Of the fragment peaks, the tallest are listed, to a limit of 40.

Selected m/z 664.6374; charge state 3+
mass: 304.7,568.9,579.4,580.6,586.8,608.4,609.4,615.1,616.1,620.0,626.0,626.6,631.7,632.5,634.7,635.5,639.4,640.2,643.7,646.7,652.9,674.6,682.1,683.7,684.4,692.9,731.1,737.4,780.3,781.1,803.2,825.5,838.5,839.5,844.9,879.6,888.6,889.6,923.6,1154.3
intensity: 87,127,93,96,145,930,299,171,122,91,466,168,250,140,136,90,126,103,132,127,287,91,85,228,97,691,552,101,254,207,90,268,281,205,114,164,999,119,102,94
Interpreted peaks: y6 (608.4); y6^2 (304.7); y7 (737.4); y8 (838.5); y12^2 (682.1); y17^3 (626.6); b10 (1154.3); b12^2 (692.9); b17^2 (923.6); b10-H2O^2 (568.9); b11-H3PO4^2 (579.4); b12-H3PO4^2 (643.7); y6+i (609.4)
Hits: {"DNNSAKDES(+79.97)ITEPPAPVK": "55%", "DNNS(+79.97)AKDESITEPPAPVK": "30%"}
Too few site-determining ions to place the modification firmly.

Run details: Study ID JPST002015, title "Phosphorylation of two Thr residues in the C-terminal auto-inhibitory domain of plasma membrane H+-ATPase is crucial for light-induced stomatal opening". Source species: Arabidopsis thaliana. Recorded for this sample: material: guard cell protoplasts; extract: phosphopeptides (HAMMOC enrichment). Digestion of the proteins employed trypsin. These spectra were measured on LTQ Orbitrap. Expect fragment mass errors of up to 0.5 m/z.